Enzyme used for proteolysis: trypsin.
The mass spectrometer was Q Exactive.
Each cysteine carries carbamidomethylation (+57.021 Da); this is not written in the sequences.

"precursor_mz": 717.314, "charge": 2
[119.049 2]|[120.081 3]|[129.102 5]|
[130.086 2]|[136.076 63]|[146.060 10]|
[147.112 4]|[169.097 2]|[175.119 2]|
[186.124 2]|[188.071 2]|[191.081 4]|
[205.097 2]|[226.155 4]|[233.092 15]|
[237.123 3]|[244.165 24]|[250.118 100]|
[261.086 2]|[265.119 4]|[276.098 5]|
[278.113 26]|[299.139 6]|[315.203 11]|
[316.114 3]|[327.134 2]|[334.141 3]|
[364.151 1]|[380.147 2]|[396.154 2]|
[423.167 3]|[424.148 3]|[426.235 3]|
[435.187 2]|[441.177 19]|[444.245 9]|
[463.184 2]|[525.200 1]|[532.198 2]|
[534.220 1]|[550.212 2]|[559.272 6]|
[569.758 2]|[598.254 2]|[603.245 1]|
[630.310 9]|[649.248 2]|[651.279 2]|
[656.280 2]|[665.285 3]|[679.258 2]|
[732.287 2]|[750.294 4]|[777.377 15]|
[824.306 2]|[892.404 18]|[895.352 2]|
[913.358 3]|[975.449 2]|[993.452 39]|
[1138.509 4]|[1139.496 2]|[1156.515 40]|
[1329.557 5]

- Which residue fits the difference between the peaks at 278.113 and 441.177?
  The residue mass of tyrosine (Y) is 163.063, which matches the gap of 163.064.

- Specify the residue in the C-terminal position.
  It is lysine (K).

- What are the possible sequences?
  1) NYYTDFADEAPK: near certain

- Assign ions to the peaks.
  250.12 is a2, 136.08 is immonium Y, 1156.52 is y10, 993.45 is y9, 278.11 is b2, 244.17 is y2, 441.18 is b3, 892.40 is y8, 777.38 is y7, 315.20 is y3, 444.25 is y4, 630.31 is y6, 559.27 is y5, 299.14 is int YY-CO, 129.10 is y1-H2O, 147.11 is y1, 226.16 is y2-H2O, 265.12 is int YT, 1138.51 is y10-H2O, 120.08 is immonium F, 426.24 is y4-H2O, 424.15 is b3-NH3, 423.17 is b3-H2O, 316.11 is int ADE, 334.14 is int DFA, 237.12 is int YT-CO, 1139.50 is y10-NH3, 261.09 is b2-NH3, 435.19 is int TDFA, 569.76 is y10-H2O^2+, 975.45 is y9-H2O, 169.10 is int AP, 327.13 is int YY, 380.15 is int YTD, 130.09 is y1-NH3, 463.18 is int FADE, 364.15 is int TDF, 525.20 is b4-NH3

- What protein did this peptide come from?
  Hydroxylamine reductase (hcp, A0ABX6ELZ8, Methylocystis rosea), residues 415 to 426.

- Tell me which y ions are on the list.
  y1, y2, y3, y4, y5, y6, y7, y8, y9 and y10.